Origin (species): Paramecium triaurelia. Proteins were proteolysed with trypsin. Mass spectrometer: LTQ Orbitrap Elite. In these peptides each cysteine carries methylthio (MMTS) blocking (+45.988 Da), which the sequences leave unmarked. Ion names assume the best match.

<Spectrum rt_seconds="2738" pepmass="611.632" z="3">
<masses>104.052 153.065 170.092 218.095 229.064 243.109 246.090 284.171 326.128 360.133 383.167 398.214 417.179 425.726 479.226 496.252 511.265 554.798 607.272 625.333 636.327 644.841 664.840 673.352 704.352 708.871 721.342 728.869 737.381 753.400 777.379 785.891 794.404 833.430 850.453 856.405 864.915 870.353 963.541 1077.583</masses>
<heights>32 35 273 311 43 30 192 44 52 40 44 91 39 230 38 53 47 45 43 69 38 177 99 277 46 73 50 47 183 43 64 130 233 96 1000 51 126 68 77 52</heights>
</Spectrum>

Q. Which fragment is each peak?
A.
- 284.171: y2
- 398.214: y3
- 753.400: y6
- 850.453: y7
- 425.726: y7^2
- 963.541: y8
- 1077.583: y9
- 644.841: y11^2
- 673.352: y12^2
- 708.871: y13^2
- 737.381: y14^2
- 794.404: y15^2
- 246.090: b2
- 360.133: b3
- 870.353: b9
- 833.430: y7-17
- 636.327: y11-17^2
- 664.840: y12-17^2
- 728.869: y14-17^2
- 785.891: y15-17^2
- 229.064: b2-17
- 218.095: a2
- 243.109: QN internal
- 383.167: GPNN internal
- 104.052: M immonium

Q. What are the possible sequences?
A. NMNGAGPNNLPQNINHK
Confidence in the match: 0.99

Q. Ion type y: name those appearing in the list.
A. y2, y3, y6, y7, y8, y9, y11, y12, y13, y14 and y15.

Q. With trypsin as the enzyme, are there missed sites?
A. No missed sites.

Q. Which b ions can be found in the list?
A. b2, b3 and b9.